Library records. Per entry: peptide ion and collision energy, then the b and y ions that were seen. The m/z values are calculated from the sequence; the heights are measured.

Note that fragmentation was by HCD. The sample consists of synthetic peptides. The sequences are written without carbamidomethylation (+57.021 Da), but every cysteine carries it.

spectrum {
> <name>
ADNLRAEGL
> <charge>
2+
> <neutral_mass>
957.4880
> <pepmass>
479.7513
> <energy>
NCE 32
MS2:
887.458 (45) y8
827.401 (35) b8
772.431 (100) y7
770.379 (51) b7
658.388 (39) y6
641.337 (21) b6
570.299 (16) b5
545.304 (49) y5
414.204 (3) b8(2+)
414.198 (3) b4
321.172 (2) b6(2+)
301.114 (15) b3
189.123 (50) y2
187.071 (35) b2
132.102 (42) y1
}

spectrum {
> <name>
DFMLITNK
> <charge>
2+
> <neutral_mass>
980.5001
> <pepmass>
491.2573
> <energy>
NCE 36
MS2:
719.412 (25) y6
588.372 (50) y5
475.287 (40) y4
394.143 (22) b3
362.203 (90) y3
263.103 (100) b2
261.156 (62) y2
147.113 (48) y1
}

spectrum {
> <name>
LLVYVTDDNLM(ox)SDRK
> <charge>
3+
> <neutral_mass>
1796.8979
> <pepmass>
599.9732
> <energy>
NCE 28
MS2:
1472.669 (1) y12
1309.605 (3) y11
1210.537 (10) y10
1109.489 (4) y9
994.462 (4) y8
879.435 (5) y7
842.914 (9) y14(2+)
786.372 (100) y13(2+)
765.392 (2) y6
736.838 (95) y12(2+)
655.306 (60) y11(2+)
652.308 (4) y5
605.772 (44) y10(2+)
588.376 (1) b5
555.248 (7) y9(2+)
505.273 (4) y4
497.735 (5) y8(2+)
489.307 (2) b4
440.221 (2) y7(2+)
418.241 (1) y3
383.200 (1) y6(2+)
326.658 (1) y5(2+)
326.244 (16) b3
303.214 (11) y2
227.175 (87) b2
152.111 (1) y2(2+)
147.113 (1) y1
}

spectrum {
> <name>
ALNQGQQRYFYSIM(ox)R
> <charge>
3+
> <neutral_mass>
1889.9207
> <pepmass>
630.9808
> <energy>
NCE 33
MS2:
1206.601 (1) b10
1059.533 (1) b9
995.466 (6) y7
910.449 (4) y14(2+)
896.470 (2) b8
858.912 (1) b14(2+)
853.907 (100) y13(2+)
832.402 (11) y6
796.886 (48) y12(2+)
740.369 (1) b7
732.856 (97) y11(2+)
704.346 (15) y10(2+)
685.336 (32) b11(2+)
685.334 (32) y5
640.316 (19) y9(2+)
612.310 (1) b6
576.287 (13) y8(2+)
522.270 (29) y4
498.236 (2) y7(2+)
484.251 (2) b5
448.738 (2) b8(2+)
435.238 (6) y3
427.230 (5) b4
343.171 (2) y5(2+)
322.154 (4) y2
299.171 (19) b3
261.639 (1) y4(2+)
218.123 (1) y3(2+)
185.128 (68) b2
175.119 (29) y1
}

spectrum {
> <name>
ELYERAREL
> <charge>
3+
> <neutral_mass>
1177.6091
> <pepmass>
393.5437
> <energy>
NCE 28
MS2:
525.291 (8) y8(2+)
488.283 (2) y4
468.749 (100) y7(2+)
459.743 (2) b7(2+)
417.246 (1) y3
387.217 (34) y6(2+)
322.696 (9) y5(2+)
261.145 (1) y2
243.134 (2) b2
132.102 (3) y1
}

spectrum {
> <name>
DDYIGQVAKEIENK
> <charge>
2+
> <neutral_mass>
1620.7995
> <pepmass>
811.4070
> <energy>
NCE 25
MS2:
1475.701 (8) b13
1361.658 (32) b12
1232.616 (20) b11
1228.690 (13) y11
1119.532 (22) b10
1115.605 (95) y10
1058.584 (15) y9
990.489 (2) b9
930.525 (34) y8
862.394 (11) b8
831.457 (55) y7
791.357 (27) b7
760.420 (21) y6
753.894 (39) y13(2+)
696.380 (86) y12(2+)
692.289 (13) b6
681.333 (2) b12(2+)
632.325 (17) y5
614.848 (39) y11(2+)
564.230 (10) b5
560.269 (2) b10(2+)
558.306 (36) y10(2+)
507.209 (29) b4
503.282 (22) y4
394.124 (100) b3
390.198 (25) y3
261.156 (64) y2
231.061 (5) b2
147.113 (12) y1
}

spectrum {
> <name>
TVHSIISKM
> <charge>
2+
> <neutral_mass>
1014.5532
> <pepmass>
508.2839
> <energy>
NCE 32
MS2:
815.444 (42) y7
738.414 (13) b7
678.385 (37) y6
651.382 (22) b6
591.353 (8) y5
538.298 (36) b5
478.269 (12) y4
457.760 (8) y8(2+)
425.214 (33) b4
408.226 (100) y7(2+)
365.185 (22) y3
338.182 (64) b3
278.153 (23) y2
201.123 (46) b2
150.058 (41) y1
}

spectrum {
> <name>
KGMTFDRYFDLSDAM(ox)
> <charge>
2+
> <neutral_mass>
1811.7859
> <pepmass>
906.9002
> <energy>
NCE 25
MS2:
1684.698 (7) y14
1647.747 (5) b14
1576.710 (9) b13
1461.683 (7) b12
1395.589 (3) y11
1374.651 (13) b11
1261.567 (28) b10
1146.540 (12) b9
1133.493 (14) y9
999.472 (5) b8
836.408 (5) b7
824.377 (81) b14(2+)
814.342 (5) y13(2+)
814.329 (5) y7
788.859 (100) b13(2+)
731.345 (15) b12(2+)
687.829 (18) b11(2+)
680.307 (15) b6
667.260 (10) y6
631.287 (15) b10(2+)
565.280 (4) b5
552.233 (21) y5
439.149 (26) y4
418.212 (3) b4
352.117 (15) y3
317.164 (8) b3
237.090 (39) y2
186.124 (3) b2
166.053 (57) y1
}